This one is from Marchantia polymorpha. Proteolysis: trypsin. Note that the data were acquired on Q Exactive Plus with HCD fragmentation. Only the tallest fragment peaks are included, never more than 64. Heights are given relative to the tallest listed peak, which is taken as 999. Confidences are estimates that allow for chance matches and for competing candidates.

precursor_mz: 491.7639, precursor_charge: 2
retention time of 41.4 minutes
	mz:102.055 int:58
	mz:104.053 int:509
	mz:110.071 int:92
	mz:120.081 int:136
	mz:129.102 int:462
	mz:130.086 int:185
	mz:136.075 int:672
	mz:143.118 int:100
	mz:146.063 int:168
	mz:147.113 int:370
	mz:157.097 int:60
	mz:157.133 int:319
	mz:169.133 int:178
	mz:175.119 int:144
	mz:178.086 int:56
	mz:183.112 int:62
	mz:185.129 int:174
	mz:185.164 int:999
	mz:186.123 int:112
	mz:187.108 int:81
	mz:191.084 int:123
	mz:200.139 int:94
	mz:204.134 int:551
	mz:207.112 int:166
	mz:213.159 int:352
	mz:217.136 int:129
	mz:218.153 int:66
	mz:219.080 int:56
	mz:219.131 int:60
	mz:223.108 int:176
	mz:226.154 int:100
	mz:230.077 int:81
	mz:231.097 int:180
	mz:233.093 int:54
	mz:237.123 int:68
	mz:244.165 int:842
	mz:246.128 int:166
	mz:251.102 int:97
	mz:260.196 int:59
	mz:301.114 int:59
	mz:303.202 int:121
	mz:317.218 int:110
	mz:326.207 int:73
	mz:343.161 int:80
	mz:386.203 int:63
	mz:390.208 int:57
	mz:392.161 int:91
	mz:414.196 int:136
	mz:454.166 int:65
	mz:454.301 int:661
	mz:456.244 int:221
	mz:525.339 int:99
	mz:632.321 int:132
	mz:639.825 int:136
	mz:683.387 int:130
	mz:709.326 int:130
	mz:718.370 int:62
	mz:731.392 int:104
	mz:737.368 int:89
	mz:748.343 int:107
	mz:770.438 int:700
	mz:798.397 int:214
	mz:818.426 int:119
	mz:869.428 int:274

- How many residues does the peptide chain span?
  Residues: 9.

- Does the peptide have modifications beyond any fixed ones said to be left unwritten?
  No, nothing to report.

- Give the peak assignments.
  129.102 = y(1)-H2O+ | 130.086 = y(1)-NH3+ | 147.113 = y(1)+ | 157.133 = a(2)+ | 185.129 = b(2)+ | 226.154 = y(2)-H2O+ | 244.165 = y(2)+ | 301.114 = internal ADN | 343.161 = internal DNL | 386.203 = a(4)+ | 414.196 = b(4)+ | 456.244 = y(4)+ | 798.397 = y(7)+ | 869.428 = y(8)+

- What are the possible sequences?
  IADNLPDPK
Estimated confidence: secure, 99%

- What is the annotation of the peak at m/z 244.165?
  m/z 244.165 is identified as y(2)+, representing the last 2 residues (PK), charge 1+.

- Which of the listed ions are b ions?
  b2 and b4.

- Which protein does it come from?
  glucan endo-1,3-beta-D-glucosidase (AXG93_2145s1230, A0A176VYF1), residues 113 to 121 (other genes whose proteins hold it: 1).

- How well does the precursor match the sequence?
  Theoretical m/z = 491.7638, thus error = +0.1 ppm.